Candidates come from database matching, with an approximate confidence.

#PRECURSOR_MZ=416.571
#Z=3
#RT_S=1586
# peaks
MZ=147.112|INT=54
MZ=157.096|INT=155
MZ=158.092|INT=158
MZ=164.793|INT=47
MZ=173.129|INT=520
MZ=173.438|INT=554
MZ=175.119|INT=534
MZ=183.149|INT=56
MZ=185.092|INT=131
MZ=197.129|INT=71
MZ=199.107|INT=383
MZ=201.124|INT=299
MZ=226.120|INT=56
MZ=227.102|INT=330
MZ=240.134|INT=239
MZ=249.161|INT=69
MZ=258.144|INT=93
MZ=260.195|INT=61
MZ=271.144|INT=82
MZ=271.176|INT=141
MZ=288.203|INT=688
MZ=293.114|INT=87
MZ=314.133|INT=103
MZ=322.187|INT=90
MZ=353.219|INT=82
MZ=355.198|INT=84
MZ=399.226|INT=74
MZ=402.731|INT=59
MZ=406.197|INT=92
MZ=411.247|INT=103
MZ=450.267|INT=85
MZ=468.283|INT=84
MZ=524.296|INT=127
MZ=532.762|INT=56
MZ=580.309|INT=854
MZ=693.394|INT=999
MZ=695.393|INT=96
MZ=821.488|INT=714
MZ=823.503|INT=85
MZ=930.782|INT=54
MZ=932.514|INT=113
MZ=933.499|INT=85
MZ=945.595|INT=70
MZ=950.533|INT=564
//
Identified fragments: 175.119 -> y_1 +R; 288.203 -> y_2 +L; 580.309 -> y_4 +YE; 693.394 -> y_5 +L; 821.488 -> y_6 +K; 411.247 -> y_6 2+; 950.533 -> y_7 +E; 524.296 -> y_8 2+ +P; 201.124 -> b_2 +IS; 158.092 -> y_1-NH3; 271.176 -> y_2-NH3; 402.731 -> y_6-NH3 2+; 932.514 -> y_7-H2O; 933.499 -> y_7-NH3; 173.129 -> a_2; 157.096 -> int. SP-CO; 185.092 -> int. SP; 199.107 -> int. PE-CO; 227.102 -> int. PE; 240.134 -> int. EK-H2O; 258.144 -> int. EK; 293.114 -> int. YE; 314.133 -> int. SPE; 355.198 -> int. PEK; 406.197 -> int. LYE; 468.283 -> int. PEKL
Best hit: ISPEKLYELR, 99%
Mods: none
Chemical formula: C57H94N14O17
Theoretical neutral mass: 1246.6921 Da
Share of listed intensity explained: 82%
Residues whose order the peaks leave open: I1-S2, Y7-E8

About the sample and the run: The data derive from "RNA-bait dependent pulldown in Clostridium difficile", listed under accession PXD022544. The biological material was derived from Clostridioides difficile 630. RNA-binding proteins of Clostridium difficile strain 630 were captured from cell lysate with biotinylated bait RNAs on streptavidin beads and identified by mass spectrometry. The digest was prepared with trypsin. For these measurements the instrument was Orbitrap Fusion and fragmentation was done by HCD.